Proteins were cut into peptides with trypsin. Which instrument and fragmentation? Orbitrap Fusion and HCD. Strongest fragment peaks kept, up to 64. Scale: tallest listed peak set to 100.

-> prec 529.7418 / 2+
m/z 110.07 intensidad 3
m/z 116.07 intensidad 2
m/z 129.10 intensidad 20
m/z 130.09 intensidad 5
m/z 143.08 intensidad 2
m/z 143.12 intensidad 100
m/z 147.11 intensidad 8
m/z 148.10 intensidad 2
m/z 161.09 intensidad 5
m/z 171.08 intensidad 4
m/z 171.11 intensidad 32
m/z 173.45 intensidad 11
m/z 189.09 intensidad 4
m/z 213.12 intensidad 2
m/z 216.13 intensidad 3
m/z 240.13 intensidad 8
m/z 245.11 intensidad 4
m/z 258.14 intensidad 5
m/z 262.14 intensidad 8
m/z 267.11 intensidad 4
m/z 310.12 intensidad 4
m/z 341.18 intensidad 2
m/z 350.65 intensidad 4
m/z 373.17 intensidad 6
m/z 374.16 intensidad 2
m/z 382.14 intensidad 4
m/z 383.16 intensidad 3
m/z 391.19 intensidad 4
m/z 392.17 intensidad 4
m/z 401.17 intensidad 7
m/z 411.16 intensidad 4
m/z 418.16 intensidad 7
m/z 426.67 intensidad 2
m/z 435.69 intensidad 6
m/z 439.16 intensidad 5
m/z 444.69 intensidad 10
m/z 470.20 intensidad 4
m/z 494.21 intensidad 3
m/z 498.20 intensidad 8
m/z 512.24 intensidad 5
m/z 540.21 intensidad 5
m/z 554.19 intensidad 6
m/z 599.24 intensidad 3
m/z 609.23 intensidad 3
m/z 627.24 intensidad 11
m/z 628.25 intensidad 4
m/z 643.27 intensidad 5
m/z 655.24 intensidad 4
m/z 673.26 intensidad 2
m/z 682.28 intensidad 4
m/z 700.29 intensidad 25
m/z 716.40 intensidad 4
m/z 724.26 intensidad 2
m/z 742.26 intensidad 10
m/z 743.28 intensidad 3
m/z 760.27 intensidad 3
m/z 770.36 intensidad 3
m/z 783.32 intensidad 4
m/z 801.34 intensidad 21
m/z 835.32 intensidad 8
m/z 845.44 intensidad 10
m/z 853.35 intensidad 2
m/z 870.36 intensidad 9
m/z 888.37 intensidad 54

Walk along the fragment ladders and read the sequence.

For the precursor at m/z 529.7418 in charge state 2+, the neutral mass is 1057.469 Da.

y series, C-terminal residue first, counted from water plus a proton (19.018):
y1 147.11: +128.09 = K
y2 262.14: +115.03 = D
y3 391.19: +129.05 = E
y5 643.27: +252.08 = a gap consistent with D + H
y6 700.29: +57.02 = G
y7 801.34: +101.05 = T
y8 888.37: +87.03 = S
From the final y ion to the full peptide (MH+): 170.11 = a gap consistent with A + V, or G + L/I

b ladder from the N-terminus, baseline proton = 1.007:
b2 171.11: +170.10 = a gap consistent with A + V, or G + L/I
b3 258.14: +87.03 = S

That gives [170.10 Da]STG[252.08 Da]EDK; these steps do not settle the rest.

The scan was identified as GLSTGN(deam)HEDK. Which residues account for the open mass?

170.10: GL, 170.106 by calculation
252.08: N(deam)H, 252.086 by calculation
Total: 1057.468 Da calculated, 1057.469 Da from the precursor.

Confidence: 95%
Annotation:
immonium H: 110.07
y1-18: 129.10
y1-17: 130.09
a2: 143.12
y1: 147.11
ST-28 internal: 161.09
ST-18 internal: 171.08
b2: 171.11
ST internal: 189.09
b3-18: 240.13
y2-17: 245.11
b3: 258.14
y2: 262.14
HE internal: 267.11
GN(deam)H internal: 310.12
b4-18: 341.18
y6^2+: 350.65
y3-18: 373.17
N(deam)HE internal: 382.14
y3: 391.19
y7-18^2+: 392.17
y7^2+: 401.17
TGN(deam)H internal: 411.16
y8-18^2+: 435.69
GN(deam)HE internal: 439.16
y8^2+: 444.69
y5: 643.27
y6-18: 682.28
y6: 700.29
y7-18: 783.32
y7: 801.34
y8-18: 870.36
y8: 888.37